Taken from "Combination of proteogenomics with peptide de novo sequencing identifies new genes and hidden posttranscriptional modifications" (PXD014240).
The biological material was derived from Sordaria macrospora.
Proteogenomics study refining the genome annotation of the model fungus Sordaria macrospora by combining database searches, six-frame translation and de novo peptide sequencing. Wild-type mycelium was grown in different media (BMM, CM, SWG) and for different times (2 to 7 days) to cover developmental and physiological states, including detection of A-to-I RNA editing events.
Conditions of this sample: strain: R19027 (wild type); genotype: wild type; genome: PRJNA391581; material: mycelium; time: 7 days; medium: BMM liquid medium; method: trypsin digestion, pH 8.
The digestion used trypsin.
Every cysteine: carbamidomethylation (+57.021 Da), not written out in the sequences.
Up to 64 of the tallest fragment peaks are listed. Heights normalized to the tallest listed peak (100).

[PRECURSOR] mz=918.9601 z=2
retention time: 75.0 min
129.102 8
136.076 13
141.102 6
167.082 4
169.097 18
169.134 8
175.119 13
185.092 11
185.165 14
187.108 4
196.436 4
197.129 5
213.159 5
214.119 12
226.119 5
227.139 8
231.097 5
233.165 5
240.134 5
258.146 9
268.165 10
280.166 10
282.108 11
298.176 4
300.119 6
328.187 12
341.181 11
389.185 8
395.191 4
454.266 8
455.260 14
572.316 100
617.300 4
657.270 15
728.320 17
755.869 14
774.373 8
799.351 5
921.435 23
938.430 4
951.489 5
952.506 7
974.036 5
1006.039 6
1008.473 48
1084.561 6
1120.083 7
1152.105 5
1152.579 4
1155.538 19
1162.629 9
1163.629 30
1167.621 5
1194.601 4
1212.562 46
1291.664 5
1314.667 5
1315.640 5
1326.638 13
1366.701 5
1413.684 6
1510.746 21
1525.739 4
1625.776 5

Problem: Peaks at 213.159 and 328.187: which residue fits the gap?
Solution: Delta = 115.028; match: aspartate (D) (residue mass 115.027).

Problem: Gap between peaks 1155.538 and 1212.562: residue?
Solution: The two peaks differ by 57.024; this matches glycine (G), residue mass 57.021.

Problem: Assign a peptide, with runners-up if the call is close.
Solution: LVDPSLGFSFSDPSNVR
Assignment confidence: 0.99

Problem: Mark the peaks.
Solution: y1 at 175.119, a2 at 185.165, b2 at 213.159, int(SLG-H2O) at 240.134, int(SLG) at 258.146, int(PSL-H2O) at 280.166, int(DPS-H2O) at 282.108, int(PSL) at 298.176, int(DPS) at 300.119, b3 at 328.187, y5 at 572.316, y7 at 774.373, y8 at 921.435, y9 at 1008.473, y10 at 1155.538, y11 at 1212.562